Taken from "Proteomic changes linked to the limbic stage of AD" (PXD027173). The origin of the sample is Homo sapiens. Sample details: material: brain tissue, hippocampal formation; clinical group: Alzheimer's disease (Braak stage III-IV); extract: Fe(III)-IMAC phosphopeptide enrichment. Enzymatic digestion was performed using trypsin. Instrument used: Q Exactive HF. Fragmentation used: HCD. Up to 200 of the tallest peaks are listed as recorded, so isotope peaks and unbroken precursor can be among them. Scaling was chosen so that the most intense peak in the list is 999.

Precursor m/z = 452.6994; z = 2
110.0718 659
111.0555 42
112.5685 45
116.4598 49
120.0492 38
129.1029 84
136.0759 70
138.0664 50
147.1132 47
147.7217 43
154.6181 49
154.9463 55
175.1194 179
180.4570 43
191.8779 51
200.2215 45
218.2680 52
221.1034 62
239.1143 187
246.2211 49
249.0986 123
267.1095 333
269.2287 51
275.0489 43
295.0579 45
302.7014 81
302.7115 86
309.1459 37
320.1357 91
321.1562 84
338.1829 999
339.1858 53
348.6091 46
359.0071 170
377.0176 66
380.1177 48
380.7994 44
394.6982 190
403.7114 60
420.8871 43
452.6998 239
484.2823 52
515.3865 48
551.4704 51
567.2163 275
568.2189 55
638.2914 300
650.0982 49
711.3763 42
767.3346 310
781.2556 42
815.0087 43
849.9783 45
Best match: HEANDYR
Assignment confidence: 0.95
Molecular formula: C37H53N13O14
Calculated monoisotopic mass: 903.3835 Da
Mass error: +0.8 ppm
Share of listed intensity explained: 64%
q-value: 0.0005
Residues the ladder does not order: A3-D5
Peak identities: 110.0718 [H immonium]; 136.0759 [Y immonium]; 175.1194 [y1]; 239.1143 [a2]; 249.0986 [b2-H2O]; 267.1095 [b2]; 320.1357 [b3-H2O]; 321.1562 [y2-NH3]; 338.1829 [y2]; 339.1858 [y2 isotope]; 452.6998 [p++]; 567.2163 [b5]; 568.2189 [b5 isotope]; 638.2914 [y5]; 767.3346 [y6]